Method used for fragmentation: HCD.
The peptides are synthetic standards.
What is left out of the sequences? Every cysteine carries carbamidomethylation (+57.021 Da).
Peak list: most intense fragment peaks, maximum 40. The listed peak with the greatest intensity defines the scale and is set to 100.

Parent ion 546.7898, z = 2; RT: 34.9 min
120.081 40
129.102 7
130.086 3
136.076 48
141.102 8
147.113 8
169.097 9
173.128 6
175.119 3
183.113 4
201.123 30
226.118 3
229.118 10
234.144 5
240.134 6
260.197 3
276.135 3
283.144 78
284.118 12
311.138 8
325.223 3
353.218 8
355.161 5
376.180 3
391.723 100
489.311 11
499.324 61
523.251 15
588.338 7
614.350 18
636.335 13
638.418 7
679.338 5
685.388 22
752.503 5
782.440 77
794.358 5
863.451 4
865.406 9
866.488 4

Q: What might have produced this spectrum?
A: FYPADPAALK
Probability: 99%

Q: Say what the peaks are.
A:
120.081,immonium F
129.102,y1-H2O
130.086,y1-NH3
136.076,immonium Y
141.102,PA-CO internal
147.113,y1
169.097,PA internal
240.134,PAA internal
260.197,y2
283.144,a2
311.138,b2
353.218,PAAL internal
355.161,ADPA internal
391.723,y8²⁺
499.324,y5
523.251,PADPAA internal
614.350,y6
685.388,y7
782.440,y8

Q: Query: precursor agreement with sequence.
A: The calculated value is m/z 546.7898, and the resulting error is -0.1 ppm.